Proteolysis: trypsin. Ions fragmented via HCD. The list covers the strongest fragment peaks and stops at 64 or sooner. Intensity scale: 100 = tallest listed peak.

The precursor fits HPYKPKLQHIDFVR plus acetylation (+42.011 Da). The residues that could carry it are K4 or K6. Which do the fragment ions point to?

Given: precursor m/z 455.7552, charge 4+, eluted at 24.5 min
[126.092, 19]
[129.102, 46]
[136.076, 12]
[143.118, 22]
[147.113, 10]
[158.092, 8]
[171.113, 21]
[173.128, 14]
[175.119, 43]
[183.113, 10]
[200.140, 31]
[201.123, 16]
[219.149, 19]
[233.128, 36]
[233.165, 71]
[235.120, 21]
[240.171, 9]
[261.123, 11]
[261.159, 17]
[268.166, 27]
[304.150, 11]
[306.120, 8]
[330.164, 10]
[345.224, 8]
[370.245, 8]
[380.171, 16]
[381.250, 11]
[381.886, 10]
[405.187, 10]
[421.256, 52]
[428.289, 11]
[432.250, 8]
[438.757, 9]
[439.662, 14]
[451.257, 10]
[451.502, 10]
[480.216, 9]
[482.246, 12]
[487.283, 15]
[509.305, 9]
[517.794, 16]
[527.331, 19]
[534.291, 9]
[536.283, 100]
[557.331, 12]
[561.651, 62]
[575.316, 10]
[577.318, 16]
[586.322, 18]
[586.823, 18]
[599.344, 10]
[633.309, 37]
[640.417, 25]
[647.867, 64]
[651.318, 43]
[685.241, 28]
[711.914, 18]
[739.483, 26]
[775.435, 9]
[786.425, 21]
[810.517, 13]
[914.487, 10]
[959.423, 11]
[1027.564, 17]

The site is K6, that is, HPYKPK[+42.0106]LQHIDFVR. Checked against y10+++ at 432.250, y9++ at 599.344 and y10++ at 647.867: K6 fits, no fit for K4.

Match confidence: fairly high, 85%
Assigned peaks:
- K(ac)-NH3 immonium, 126.092
- Y immonium, 136.076
- K(ac) immonium, 143.118
- y1-NH3, 158.092
- y1, 175.119
- internal PY-CO, 233.128
- b2, 235.120
- internal PK[+42.0106]-CO, 240.171
- internal PY, 261.123
- internal PK[+42.0106], 268.166
- b3-H2O, 380.171
- internal PK[+42.0106]L, 381.250
- y3, 421.256
- y10+++, 432.250
- parent-H2O++++, 451.257
- parent-NH3++++, 451.502
- internal PK[+42.0106]LQ, 509.305
- b8++, 517.794
- y4, 536.283
- y13+++, 561.651
- b9-H2O++, 577.318
- b9++, 586.322
- b9++ 13C, 586.823
- y9++, 599.344
- y10++, 647.867
- y11++, 711.914
- y6, 786.425
- y7, 914.487
- y8, 1027.564